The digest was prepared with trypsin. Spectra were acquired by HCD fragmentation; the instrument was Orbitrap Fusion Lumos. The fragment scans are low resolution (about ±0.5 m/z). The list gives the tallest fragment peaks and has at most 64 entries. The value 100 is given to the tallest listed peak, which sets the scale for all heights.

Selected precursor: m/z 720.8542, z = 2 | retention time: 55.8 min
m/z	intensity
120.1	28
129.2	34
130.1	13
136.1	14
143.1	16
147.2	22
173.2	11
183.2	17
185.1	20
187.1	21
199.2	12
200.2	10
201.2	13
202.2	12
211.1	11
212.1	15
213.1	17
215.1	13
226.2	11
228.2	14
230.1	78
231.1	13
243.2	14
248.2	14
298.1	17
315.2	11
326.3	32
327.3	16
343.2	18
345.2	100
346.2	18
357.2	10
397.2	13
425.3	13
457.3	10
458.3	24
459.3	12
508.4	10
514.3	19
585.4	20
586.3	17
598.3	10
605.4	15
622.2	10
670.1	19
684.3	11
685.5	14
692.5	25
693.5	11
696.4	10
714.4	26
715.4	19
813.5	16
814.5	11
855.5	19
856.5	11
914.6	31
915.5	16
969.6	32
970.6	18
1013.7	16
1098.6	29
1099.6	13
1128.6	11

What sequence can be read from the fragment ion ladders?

The precursor at m/z 720.8542, charge 2+, has a neutral mass of 1439.694 Da.

y ladder, read from the C-terminal end, beginning with water plus a proton (19.018):
y1 147.2: +128.2 = K/Q
y2 248.2: +101.0 = T
y3 345.2: +97.0 = P
y4 458.3: +113.1 = L/I
y5 605.4: +147.1 = F
y6 692.5: +87.1 = S
y7 855.5: +163.0 = Y
y8 969.6: +114.1 = N
y9 1098.6: +129.0 = E
Intact peptide (MH+) less the final y ion: 342.1 = tentatively R + W, order unknown

The b series is read from the N-terminus and starts from a proton (1.007):
b2 230.1: +229.1 = tentatively D + N, or K/Q + T, order unknown
b3 343.2: +113.1 = L/I
b5 586.3: +243.1 = tentatively D + K/Q, or E + N, or G + W, or R + S, order unknown

Together the steps give [229.1]LENYSFLPT(K/Q), with each open stretch written as its mass. L = Leu or Ile.

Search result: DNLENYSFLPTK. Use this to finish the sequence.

229.1: DN, 229.070 by calculation
The whole peptide comes to 1439.693 Da, against 1439.694 measured.

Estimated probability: 0.99
Assignments:
147.2 y1 +K
248.2 y2 +T
345.2 y3 +P
458.3 y4 +L
605.4 y5 +F
692.5 y6 +S
855.5 y7 +Y
969.6 y8 +N
1098.6 y9 +E
230.1 b2 +DN
343.2 b3 +L
586.3 b5 +EN
129.2 y1-H2O
212.1 b2-H2O
213.1 b2-NH3
326.3 b3-NH3
315.2 a3
120.1 imm. F
136.1 imm. Y
693.5 y6 iso1
856.5 y7 iso1
970.6 y8 iso1
1099.6 y9 iso1